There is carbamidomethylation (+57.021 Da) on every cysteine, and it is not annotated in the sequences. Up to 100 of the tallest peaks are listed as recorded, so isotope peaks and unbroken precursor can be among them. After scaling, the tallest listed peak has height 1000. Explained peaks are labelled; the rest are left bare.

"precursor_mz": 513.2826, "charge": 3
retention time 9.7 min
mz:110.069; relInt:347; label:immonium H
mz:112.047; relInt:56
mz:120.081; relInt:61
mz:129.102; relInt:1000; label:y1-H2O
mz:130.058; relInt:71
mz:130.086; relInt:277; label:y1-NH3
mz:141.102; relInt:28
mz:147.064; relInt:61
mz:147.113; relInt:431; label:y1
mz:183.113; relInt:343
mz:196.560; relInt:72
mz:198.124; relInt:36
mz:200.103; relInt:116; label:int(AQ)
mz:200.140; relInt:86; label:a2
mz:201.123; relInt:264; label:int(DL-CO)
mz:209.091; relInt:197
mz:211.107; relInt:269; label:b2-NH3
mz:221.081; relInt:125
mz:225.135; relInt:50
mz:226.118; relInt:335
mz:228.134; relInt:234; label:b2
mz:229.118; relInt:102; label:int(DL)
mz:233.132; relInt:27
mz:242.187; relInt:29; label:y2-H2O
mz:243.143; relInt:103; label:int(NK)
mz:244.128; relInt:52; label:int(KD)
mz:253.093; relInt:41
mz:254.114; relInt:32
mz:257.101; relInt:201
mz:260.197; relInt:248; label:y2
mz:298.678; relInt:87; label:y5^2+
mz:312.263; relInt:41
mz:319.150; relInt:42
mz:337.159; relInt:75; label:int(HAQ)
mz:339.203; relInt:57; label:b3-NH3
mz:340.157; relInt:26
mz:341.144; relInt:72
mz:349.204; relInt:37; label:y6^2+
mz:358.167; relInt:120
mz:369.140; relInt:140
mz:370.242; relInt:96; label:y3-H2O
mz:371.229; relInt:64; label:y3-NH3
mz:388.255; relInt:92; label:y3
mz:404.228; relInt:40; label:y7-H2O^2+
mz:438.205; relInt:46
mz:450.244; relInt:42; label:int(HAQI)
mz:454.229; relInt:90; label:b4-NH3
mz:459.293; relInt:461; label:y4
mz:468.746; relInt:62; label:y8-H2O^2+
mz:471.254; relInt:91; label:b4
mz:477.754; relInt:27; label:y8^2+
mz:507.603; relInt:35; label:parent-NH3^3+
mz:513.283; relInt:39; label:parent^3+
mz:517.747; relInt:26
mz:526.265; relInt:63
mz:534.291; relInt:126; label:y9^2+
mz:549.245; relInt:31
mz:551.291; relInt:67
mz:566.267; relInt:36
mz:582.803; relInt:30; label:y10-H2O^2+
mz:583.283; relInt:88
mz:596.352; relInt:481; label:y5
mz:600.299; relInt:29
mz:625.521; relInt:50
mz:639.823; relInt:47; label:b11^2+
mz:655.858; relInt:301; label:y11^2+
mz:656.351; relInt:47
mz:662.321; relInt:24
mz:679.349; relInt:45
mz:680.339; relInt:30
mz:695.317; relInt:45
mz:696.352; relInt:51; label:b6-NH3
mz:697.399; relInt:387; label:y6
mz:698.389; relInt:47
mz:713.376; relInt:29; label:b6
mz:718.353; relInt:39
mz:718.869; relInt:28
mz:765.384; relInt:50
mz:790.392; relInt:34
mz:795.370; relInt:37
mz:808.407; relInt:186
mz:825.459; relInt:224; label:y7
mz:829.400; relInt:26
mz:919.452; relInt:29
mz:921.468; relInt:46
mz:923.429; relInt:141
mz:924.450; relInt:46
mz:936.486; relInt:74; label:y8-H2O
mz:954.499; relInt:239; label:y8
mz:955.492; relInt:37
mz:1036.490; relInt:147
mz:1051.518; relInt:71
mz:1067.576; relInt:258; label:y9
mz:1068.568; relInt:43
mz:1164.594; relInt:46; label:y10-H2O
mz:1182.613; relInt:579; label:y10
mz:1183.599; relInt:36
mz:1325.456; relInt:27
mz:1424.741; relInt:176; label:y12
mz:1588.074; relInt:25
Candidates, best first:
1. LNKDLEQTHAQIK, probability 99%
Molecular formula: C66H112N20O22
Calculated mass: 1536.8260 Da
Mass error: -0.0 ppm
Matched intensity: 67%
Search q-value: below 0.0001
From protein: Septin-type G domain-containing protein (SMACR_02641, A0A8S9A615)
Residues: 353-365

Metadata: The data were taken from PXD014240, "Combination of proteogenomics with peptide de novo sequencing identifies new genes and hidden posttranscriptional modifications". The sample was prepared from Sordaria macrospora. Conditions of this sample: strain: R19027 (wild type); genotype: wild type; genome: PRJNA391581; material: mycelium; time: 7 days; medium: BMM liquid medium; method: trypsin digestion, pH 8. The protease here was trypsin.